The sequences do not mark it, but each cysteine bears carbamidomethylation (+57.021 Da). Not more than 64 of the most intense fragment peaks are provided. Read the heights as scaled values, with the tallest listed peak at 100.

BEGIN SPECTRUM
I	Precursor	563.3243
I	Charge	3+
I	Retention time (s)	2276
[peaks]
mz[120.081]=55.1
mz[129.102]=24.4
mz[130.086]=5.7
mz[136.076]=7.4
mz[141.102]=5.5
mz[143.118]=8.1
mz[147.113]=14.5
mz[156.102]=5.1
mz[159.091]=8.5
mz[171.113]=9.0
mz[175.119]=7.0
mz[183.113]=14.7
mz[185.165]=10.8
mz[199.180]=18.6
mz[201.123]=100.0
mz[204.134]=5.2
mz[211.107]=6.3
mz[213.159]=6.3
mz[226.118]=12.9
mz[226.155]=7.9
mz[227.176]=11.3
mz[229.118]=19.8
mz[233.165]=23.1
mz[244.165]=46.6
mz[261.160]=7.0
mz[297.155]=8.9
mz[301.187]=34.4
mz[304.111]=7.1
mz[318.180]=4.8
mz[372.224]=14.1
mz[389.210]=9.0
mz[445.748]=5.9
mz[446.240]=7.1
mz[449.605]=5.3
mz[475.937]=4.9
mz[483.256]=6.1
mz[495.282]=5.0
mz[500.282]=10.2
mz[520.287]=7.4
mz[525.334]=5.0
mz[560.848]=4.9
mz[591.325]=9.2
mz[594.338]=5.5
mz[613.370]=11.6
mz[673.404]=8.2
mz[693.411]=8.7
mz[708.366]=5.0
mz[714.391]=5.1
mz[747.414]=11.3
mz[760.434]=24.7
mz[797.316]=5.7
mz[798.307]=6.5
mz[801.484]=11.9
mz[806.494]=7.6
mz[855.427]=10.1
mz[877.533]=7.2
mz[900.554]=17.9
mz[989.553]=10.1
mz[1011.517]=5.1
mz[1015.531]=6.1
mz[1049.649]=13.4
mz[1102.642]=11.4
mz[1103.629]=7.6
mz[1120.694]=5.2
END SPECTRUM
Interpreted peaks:
mz,ion
147.113,y1 +K
244.165,y2 +P
1049.649,y9
525.334,y9 2+
1120.694,y10 +A
560.848,y10 2+
673.404,y12 2+ +PQ
229.118,b2 +DI
129.102,y1-H2O
130.086,y1-NH3
226.155,y2-H2O
211.107,b2-H2O
714.391,b13-NH3 2+
201.123,a2
297.155,internal-PQA
594.338,internal-PVHFL
693.411,internal-PVHFLV
120.081,imm(F)
Hits:
#1 DINPQAPVHFLVIPK | 90%
Modified residues: none
Theoretical neutral mass: 1686.9457 Da
Cleavages seen: 6 of 14
Precursor neutral mass: 1686.951 Da
Order not shown by the fragments: D1-I2, P4-Q5, P7-I13

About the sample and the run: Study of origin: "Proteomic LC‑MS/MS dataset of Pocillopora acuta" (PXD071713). Taxon: Pocillopora acuta. Recorded for this sample: material: whole larvae (pool of 10); time: planula larva. Digestion enzyme: trypsin. Precursors were fragmented using HCD; instrument: Q Exactive HF.